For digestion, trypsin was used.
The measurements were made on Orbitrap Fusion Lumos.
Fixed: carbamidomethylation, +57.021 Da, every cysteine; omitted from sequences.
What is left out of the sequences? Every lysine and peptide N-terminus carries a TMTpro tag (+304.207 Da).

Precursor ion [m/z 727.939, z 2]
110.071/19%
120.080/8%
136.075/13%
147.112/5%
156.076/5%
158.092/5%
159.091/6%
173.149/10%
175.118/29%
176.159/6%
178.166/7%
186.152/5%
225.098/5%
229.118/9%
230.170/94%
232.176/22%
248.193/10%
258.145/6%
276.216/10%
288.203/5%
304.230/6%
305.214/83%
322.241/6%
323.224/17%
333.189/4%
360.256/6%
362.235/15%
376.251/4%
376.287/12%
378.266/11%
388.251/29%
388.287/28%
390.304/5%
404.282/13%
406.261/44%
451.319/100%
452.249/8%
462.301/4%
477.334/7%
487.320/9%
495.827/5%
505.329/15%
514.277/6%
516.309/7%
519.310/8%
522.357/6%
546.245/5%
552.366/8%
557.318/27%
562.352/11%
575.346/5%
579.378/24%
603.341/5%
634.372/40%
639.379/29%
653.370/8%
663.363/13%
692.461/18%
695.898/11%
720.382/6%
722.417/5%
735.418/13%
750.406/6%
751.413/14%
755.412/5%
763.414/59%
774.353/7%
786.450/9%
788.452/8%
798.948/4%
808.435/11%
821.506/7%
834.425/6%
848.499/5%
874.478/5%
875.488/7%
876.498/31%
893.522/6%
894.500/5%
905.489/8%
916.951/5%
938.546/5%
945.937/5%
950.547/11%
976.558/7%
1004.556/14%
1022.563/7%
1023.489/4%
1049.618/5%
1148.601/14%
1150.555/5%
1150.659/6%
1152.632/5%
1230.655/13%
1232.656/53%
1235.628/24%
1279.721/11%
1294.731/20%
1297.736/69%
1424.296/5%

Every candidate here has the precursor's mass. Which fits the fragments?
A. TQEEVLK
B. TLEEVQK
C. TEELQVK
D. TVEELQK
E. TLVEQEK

D fits best. b and y ion matches: 5 for A, 6 for B, 5 for C, 12 for D and 4 for E.

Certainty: almost certain
Peak identities:
ion	m/z
y1 +K	451.319
y2 +Q	579.378
y3 +L	692.461
y4 +E	821.506
y5 +E	950.547
y6 +V	1049.618
b1 +T	406.261
b2 +V	505.329
b3 +E	634.372
b4 +E	763.414
b5 +L	876.498
b6 +Q	1004.556
y2-NH3	562.352
y6-H2O^2	516.309
b2-H2O	487.320
a1	378.266
a2	477.334
a4	735.418
a5	848.499
a6	976.558
cleaved tag	305.214